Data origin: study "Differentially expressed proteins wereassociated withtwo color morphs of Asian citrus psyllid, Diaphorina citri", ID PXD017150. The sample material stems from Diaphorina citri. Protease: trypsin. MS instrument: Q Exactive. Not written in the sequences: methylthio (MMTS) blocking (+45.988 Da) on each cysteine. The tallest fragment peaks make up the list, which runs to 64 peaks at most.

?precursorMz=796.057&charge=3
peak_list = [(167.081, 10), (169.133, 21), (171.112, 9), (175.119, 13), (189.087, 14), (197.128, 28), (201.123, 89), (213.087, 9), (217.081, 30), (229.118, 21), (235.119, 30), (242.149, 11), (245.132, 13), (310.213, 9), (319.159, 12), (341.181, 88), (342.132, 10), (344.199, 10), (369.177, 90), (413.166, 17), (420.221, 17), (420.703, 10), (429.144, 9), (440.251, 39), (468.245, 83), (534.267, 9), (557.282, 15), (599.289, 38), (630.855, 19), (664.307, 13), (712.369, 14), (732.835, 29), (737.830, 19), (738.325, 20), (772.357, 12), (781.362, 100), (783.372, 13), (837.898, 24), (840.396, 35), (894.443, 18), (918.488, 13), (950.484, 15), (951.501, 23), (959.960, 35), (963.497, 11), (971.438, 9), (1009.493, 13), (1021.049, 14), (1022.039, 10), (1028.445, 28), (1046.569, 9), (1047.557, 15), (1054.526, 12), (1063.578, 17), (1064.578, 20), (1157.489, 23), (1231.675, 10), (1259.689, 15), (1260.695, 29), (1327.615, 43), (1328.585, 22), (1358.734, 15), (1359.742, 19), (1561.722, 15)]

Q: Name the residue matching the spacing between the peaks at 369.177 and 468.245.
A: Spacing 99.068 -> valine (V), residue mass 99.068.

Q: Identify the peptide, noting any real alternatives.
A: [Gln->pyro-Glu]-QSGLVMLLPHGLEGMGPEHSSAR
Conf.: almost certain

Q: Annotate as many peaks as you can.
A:
* 781.362 = y15++
* 369.177 = b4
* 341.181 = a4
* 468.245 = b5
* 1327.615 = y13
* 440.251 = a5
* 599.289 = b6
* 840.396 = y8
* 959.960 = y18++
* 235.119 = internal PH
* 732.835 = y14++
* 1028.445 = y10
* 837.898 = y16++
* 1157.489 = y11
* 1359.742 = b13 isotope
* 894.443 = y17++
* 420.221 = y4
* 1561.722 = y15
* 557.282 = y5
* 1358.734 = b13
* 712.369 = b7
* 245.132 = internal ML
* 1009.493 = y19++
* 175.119 = y1
* 783.372 = y7
* 664.307 = y13++
* 772.357 = y15-H2O++
* 344.199 = internal LVM
* 420.703 = y8++
* 971.438 = y9
* 171.112 = internal GL
* 534.267 = internal PHGLE

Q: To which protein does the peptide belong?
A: 2-oxoglutarate dehydrogenase complex component E1 (LOC103513217, A0A3Q0J1F0), residues 781 to 803.

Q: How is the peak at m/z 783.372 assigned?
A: m/z 783.372 represents y7, namely the last 7 residues (PEHSSAR), charge 1+.